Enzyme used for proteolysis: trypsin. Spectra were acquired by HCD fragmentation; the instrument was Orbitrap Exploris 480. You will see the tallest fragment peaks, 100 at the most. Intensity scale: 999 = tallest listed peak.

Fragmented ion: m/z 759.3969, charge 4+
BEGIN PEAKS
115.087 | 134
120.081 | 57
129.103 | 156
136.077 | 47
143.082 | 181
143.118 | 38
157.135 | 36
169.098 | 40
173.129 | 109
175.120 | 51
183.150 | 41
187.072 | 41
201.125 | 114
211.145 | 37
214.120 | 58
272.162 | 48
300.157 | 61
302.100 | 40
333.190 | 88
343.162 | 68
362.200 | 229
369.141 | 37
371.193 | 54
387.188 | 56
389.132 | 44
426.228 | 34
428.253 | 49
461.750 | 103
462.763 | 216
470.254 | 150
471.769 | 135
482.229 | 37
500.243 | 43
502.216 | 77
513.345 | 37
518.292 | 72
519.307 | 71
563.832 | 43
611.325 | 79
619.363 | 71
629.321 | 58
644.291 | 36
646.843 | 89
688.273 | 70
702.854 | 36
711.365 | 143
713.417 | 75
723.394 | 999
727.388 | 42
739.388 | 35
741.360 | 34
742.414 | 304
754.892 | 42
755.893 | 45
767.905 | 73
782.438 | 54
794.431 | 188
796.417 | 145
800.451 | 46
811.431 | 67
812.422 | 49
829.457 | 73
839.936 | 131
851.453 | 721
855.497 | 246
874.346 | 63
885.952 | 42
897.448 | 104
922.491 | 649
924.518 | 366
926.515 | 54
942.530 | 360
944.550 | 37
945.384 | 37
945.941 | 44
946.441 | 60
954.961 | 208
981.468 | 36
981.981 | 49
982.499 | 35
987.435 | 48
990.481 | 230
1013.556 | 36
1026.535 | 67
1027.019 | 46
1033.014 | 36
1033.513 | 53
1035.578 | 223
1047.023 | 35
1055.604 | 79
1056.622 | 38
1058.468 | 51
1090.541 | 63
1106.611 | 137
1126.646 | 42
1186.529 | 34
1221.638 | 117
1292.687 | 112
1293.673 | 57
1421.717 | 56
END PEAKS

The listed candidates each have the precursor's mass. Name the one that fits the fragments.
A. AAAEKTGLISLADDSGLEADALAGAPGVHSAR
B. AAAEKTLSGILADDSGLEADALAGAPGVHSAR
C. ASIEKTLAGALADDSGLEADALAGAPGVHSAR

Candidate A.

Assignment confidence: 99%
Ions assigned: [(115.087, "a(2)"), (143.082, "b(2)"), (169.098, "internal AP"), (173.129, "internal IS-CO"), (175.120, "y(1)"), (187.072, "internal AD"), (201.125, "internal IS"), (214.120, "b(3)"), (272.162, "internal TGL"), (300.157, "internal LAD"), (302.100, "internal ADD"), (333.190, "y(3)"), (343.162, "b(4)"), (362.200, "y(7)++"), (371.193, "internal GLEA"), (387.188, "internal SLAD"), (389.132, "internal ADDS"), (426.228, "y(9)++"), (428.253, "b(9)++"), (461.750, "y(10)++"), (462.763, "b(10)-H2O++"), (470.254, "y(4)"), (471.769, "b(10)++"), (518.292, "y(11)++"), (519.307, "b(11)-H2O++"), (563.832, "b(12)++"), (611.325, "y(13)++"), (646.843, "y(14)++"), (702.854, "y(15)-NH3++"), (711.365, "y(15)++"), (723.394, "y(7)"), (742.414, "b(8)"), (754.892, "parent-H2O++++"), (767.905, "y(16)++"), (794.431, "y(8)"), (796.417, "y(17)++"), (839.936, "y(18)++"), (851.453, "y(9)"), (855.497, "b(9)"), (897.448, "y(19)++"), (922.491, "y(10)"), (924.518, "b(10)-H2O"), (942.530, "b(10)"), (946.441, "y(20)-NH3++"), (954.961, "y(20)++"), (981.468, "y(21)-H2O++"), (990.481, "y(21)++"), (1035.578, "y(11)"), (1047.023, "y(22)++"), (1090.541, "y(23)++"), (1106.611, "y(12)"), (1126.646, "b(12)"), (1221.638, "y(13)"), (1292.687, "y(14)"), (1421.717, "y(15)")]